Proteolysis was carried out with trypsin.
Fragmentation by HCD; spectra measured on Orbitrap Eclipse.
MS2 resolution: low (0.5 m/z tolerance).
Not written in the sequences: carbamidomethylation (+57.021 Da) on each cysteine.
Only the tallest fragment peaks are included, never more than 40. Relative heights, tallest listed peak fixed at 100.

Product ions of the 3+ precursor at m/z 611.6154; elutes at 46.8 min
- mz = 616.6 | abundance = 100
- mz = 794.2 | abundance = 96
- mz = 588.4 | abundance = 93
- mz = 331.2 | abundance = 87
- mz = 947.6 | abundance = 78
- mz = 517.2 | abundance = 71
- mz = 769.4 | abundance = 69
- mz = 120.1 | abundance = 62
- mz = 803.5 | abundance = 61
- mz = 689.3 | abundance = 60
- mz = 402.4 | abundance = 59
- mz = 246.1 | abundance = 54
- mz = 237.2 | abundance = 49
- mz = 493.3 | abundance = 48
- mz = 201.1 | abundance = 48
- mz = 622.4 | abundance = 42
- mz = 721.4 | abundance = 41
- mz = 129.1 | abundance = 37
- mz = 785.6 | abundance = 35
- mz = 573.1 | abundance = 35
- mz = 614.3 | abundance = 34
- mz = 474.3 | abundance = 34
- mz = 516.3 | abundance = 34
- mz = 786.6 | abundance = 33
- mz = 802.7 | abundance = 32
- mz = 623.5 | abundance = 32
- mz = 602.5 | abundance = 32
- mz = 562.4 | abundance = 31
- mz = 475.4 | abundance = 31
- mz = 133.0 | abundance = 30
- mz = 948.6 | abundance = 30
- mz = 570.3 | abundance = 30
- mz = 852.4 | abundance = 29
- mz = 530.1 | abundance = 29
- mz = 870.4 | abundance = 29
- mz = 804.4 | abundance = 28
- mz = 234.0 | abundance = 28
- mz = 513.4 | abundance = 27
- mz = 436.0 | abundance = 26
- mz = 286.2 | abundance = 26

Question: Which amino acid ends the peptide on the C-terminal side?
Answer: Lysine (K).

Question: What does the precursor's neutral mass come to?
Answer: The expression (m/z − 1.00728) × 3 evaluates to 1831.824 Da.

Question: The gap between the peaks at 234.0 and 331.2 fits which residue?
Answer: For a gap of 97.2, the match is proline (P), with residue mass 97.1.

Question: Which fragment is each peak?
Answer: 120.1 = Imm-F, 201.1 = a2, 234.0 = y2, 331.2 = y3, 402.4 = y4 or y8^2+, 436.0 = b8^2+, 517.2 = y5, 570.3 = y6-H2O, 573.1 = b10^2+, 588.4 = y6, 622.4 = b6, 689.3 = y7, 769.4 = b7, 803.5 = y8, 804.4 = y8 13C, 852.4 = b8-H2O, 870.4 = b8

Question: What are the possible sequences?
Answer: MPPPQAFTCNTADAPSK
Confidence: 99%